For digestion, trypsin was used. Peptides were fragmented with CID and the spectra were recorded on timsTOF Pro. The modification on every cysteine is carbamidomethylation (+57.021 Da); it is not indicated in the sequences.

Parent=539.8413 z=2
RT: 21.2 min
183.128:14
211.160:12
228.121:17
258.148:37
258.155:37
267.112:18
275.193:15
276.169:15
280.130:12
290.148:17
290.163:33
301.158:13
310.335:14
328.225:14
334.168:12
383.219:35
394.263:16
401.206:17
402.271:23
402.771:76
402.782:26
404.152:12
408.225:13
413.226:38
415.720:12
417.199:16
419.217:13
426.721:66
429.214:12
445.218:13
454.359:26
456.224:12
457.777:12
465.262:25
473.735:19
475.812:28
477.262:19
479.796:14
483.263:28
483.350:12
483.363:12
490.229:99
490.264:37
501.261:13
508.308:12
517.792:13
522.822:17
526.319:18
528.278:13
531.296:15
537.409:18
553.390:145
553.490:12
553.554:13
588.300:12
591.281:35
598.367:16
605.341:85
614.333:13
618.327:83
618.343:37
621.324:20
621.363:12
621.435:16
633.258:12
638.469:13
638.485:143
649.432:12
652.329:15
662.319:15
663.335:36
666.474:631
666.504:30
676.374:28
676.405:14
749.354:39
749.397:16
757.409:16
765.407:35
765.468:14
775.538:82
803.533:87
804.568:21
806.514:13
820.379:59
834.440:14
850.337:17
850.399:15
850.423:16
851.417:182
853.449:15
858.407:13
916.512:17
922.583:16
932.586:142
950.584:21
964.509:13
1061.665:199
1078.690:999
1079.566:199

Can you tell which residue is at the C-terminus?
Lysine, symbol K.

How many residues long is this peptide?
9 residues in total.

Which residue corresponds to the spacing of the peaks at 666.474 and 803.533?
Between the peaks lies a gap of 137.059, matching histidine (H), for which the residue mass is 137.059.

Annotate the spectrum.
922.583 y8; 553.390 b5; 666.474 b6 +L; 803.533 b7 +H; 402.271 b7 2+; 932.586 b8 +E; 258.148 y2-H2O; 775.538 a7; 1078.690 prec

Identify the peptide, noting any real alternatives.
RVLIALHEK
Estimated confidence: 0.95

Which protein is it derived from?
Glutathione S-transferase F2 (GSTF2, P46422), residues 17 to 25; it is shared, with other genes numbering 8.

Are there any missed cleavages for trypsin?
The missed-cleavage count is 1, with no cut after R1.